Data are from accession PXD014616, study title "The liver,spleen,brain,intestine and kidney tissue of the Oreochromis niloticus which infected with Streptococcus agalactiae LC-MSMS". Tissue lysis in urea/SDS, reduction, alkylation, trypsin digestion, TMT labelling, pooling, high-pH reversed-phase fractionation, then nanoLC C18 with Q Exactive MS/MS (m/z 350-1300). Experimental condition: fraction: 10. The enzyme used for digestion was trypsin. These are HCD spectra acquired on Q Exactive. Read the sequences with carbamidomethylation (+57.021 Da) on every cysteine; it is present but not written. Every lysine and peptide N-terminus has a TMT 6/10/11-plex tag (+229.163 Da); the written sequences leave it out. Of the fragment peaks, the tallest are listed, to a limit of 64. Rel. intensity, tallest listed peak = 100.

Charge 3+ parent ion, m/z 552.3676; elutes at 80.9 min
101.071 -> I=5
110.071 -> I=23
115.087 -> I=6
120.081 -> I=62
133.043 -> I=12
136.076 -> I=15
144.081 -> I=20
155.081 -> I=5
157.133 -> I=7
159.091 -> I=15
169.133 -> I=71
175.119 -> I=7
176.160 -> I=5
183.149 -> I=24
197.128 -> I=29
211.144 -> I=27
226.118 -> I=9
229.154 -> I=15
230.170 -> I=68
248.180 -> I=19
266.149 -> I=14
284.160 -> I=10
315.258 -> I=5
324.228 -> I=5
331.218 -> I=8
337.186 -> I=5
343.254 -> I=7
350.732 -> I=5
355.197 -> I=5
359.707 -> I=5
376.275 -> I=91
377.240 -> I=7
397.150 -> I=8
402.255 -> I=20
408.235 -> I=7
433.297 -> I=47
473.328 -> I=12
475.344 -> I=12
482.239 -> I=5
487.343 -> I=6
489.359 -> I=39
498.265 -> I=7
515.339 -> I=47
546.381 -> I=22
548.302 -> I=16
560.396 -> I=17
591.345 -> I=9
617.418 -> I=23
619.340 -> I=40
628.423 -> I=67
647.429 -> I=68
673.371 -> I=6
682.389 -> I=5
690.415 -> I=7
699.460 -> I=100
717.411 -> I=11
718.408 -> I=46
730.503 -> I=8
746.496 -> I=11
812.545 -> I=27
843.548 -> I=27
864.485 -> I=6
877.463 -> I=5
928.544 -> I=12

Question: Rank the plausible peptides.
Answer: TALLAIPVSALK
ID confidence: 0.99

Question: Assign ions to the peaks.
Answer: 699.460: b5, 376.275: y1, 230.170: whole tag, 647.429: y4, 628.423: b4, 515.339: b3, 489.359: y2, 843.548: y6, 812.545: b6, 402.255: b2, 560.396: y3, 266.149: int. PVS-H2O, 746.496: y5, 284.160: int. PVS, 331.218: b1, 487.343: a3, 355.197: int. PVSA

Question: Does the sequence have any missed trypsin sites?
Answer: Count: 0.

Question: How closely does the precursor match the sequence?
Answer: Calculated m/z 552.3672 implies an error of +0.7 ppm.

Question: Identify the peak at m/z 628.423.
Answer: m/z: 628.423 | Ion: b4 | Description: the first 4 residues (TALL), charge 1+